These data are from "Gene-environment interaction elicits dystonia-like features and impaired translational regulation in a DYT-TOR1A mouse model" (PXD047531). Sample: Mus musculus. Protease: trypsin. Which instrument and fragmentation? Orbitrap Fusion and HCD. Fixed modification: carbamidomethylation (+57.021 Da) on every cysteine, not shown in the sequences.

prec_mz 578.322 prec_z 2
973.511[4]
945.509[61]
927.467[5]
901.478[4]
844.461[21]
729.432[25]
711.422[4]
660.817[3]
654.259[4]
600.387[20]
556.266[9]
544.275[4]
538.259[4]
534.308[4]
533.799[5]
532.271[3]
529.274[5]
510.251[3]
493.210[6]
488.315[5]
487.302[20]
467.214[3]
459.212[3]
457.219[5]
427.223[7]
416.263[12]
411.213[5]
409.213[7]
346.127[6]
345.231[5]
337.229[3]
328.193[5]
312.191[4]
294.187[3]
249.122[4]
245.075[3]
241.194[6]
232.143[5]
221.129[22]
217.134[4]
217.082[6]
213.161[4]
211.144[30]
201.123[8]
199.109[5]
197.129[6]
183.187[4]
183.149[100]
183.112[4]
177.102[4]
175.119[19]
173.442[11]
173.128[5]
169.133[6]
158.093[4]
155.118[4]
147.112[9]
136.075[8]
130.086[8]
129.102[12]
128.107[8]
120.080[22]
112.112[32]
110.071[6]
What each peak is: 175.119: y1 | 232.143: y2 | 345.231: y3 | 416.263: y4 | 487.302: y5 | 600.387: y6 | 729.432: y7 | 844.461: y8 | 945.509: y9 | 211.144: b2 | 312.191: b3 | 427.223: b4 | 556.266: b5 | 158.093: y1-NH3 | 328.193: y3-NH3 | 711.422: y7-H2O | 294.187: b3-H2O | 409.213: b4-H2O | 538.259: b5-H2O | 183.149: a2 | 217.082: TD internal | 346.127: TDE internal | 459.212: LTDE internal
Match: (+26)-ALTDELAALGR (fairly confident, 85%)
PTMs: an acetaldehyde adduct on the N-terminus | Theoretical neutral mass: 1154.6295 Da | Intensity explained: 58% | Backbone bonds with an ion: 9 of 10 | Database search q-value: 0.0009 | Stretches of unproven order: A1-L2